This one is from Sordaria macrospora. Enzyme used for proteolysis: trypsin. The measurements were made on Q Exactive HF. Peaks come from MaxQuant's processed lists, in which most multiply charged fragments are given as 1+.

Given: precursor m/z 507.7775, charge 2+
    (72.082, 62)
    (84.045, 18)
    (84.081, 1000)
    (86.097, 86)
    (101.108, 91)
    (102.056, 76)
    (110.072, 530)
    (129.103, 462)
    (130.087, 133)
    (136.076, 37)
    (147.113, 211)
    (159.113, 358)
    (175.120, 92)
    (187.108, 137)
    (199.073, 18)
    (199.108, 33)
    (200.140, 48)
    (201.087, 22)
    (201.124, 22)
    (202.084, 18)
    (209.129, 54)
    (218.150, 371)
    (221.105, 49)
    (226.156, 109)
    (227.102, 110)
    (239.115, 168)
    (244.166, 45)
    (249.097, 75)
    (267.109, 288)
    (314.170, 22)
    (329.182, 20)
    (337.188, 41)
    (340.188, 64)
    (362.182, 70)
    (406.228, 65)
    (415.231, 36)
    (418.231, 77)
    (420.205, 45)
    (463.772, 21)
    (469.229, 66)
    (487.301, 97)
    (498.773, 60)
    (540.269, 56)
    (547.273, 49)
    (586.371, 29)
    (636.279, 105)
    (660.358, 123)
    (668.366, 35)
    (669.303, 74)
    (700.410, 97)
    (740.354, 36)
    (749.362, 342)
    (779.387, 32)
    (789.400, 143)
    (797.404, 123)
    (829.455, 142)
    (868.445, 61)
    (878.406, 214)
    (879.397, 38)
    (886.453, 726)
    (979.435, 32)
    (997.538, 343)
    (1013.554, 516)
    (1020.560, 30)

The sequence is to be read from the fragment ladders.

Taking the precursor at m/z 507.7775 with its charge of 2+, we get a neutral mass of 1013.540 Da.

Reading the y ions from the C-terminus, with water plus a proton (19.018) as the start:
y1 147.113: +128.095 = K
y2 218.150: +71.037 = A
y4 418.231: +200.081 = tentatively A + E, order unknown
y5 547.273: +129.042 = E
y6 660.358: +113.085 = L/I
y7 789.400: +129.042 = E
y8 886.453: +97.053 = P
Subtract the last y ion from the whole peptide (MH+): 128.09 = K

From a start of one proton (1.007), the b ions read from the N-terminal end:
b2 226.156: +225.149 = tentatively K + P, order unknown
b ion 668.366: +442.210 = an open gap
b ion 797.404: +129.038 = E
b ion 868.445: +71.041 = A
From the final b ion to the full peptide (MH+, water subtracted): 128.09 = K

Joining the ladders at b 668.366 and y 418.231: 71.04 = A

Record: peptide KPELEAEAK, matched; mass 1013.539 Da, calculated. The mass differences alone cannot distinguish L from I.

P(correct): 0.99
Fragment assignments: 84.081 immonium K-NH3 | 886.453 y8 | 129.103 y1-H2O | 218.150 y2 | 147.113 y1 | 789.400 y7 | 130.087 y1-NH3 | 660.358 y6 | 797.404 b7 | 226.156 b2 | 101.108 a1 | 86.097 immonium L/I | 418.231 y4 | 102.056 immonium E | 469.229 internal-PELE | 340.188 internal-PEL | 868.445 b8 | 498.773 parent-H2O++ | 540.269 internal-PELEA | 209.129 b2-NH3 | 547.273 y5 | 200.140 y2-H2O | 337.188 b3-H2O | 668.366 b6 | 314.170 internal-LEA | 201.124 y2-NH3 | 329.182 y3-H2O | 84.045 immonium E-H2O